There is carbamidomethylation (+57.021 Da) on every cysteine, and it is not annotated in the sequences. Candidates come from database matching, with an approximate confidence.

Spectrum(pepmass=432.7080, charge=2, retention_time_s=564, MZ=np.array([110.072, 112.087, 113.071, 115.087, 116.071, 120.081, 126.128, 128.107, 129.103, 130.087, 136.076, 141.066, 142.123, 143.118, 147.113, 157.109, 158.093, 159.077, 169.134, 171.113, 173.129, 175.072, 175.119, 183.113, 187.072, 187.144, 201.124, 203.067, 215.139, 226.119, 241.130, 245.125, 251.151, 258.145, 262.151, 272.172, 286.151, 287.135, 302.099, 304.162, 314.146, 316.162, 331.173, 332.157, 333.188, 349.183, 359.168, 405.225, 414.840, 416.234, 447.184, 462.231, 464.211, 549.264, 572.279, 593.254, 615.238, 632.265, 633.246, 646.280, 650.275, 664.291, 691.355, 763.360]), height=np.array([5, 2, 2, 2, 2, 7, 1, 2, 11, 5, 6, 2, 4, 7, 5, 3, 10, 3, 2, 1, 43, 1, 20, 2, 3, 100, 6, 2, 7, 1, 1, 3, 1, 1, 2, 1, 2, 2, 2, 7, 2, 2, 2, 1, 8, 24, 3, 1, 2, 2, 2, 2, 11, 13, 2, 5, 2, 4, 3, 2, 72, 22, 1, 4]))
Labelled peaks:
187.144	a2
650.275	y6
349.183	y3
175.119	y1
464.211	y4
158.093	y1-NH3
215.139	b2
143.118	int. LG-CO
593.254	y5
763.360	y7
632.265	y6-H2O
159.077	int. GE-CO
245.125	y2-NH3
187.072	int. GE
157.109	y1-H2O
633.246	y6-NH3
112.087	imm R-NH3
331.173	y3-H2O
447.184	y4-NH3
262.151	y2
203.067	int. DS
302.099	int. GED
175.072	int. SS
171.113	int. LG
332.157	y3-NH3
Leading candidate: TLGEDSSR
Conf.: 0.99
Calculated mass: 863.3985 Da
Explained intensity: 61%
Backbone bonds with an ion: 7 of 7
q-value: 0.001
Taxon: Mus musculus
Order taken from the database: none

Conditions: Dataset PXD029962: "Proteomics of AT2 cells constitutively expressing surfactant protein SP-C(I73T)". Sample organism: Mus musculus. Sample details: strain: C57BL/6J; material: isolated lung alveolar type 2 cells; genotype: wild type (WT/CreERT). The proteins were cleaved with trypsin. Data were collected with HCD fragmentation on Q Exactive HF.